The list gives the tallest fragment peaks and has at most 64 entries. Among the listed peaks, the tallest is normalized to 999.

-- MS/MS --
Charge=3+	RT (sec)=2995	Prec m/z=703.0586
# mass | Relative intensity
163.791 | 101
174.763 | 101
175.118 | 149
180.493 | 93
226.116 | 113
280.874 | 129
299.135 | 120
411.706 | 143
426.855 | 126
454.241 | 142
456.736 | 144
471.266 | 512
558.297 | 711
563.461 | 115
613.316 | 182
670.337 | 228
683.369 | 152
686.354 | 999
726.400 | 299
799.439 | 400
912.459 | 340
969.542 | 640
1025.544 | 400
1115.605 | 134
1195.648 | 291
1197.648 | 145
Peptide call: [Delta:H(2)C(2)]-SKEELIGEIIGLLQSPAQR, probability 0.70
Neutral mass: 2106.154 Da
Marked peaks: 175.118 = y1; 471.266 = y4; 558.297 = y5; 686.354 = y6; 799.439 = y7; 969.542 = y9; 613.316 = b5; 726.400 = b6; 912.459 = b8; 456.736 = b8(2+); 1025.544 = b9; 1195.648 = b11; 454.241 = y4-17

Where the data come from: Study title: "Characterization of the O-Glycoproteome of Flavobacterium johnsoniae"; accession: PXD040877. Sample origin: Flavobacterium johnsoniae UW101. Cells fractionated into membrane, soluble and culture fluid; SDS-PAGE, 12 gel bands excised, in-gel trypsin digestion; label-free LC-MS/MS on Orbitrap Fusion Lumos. Conditions of this sample: strain: UW101; material: soluble fraction; extract: SDS-PAGE gel bands, trypsin digest. The protease here was trypsin. Data were collected on Orbitrap Fusion Lumos.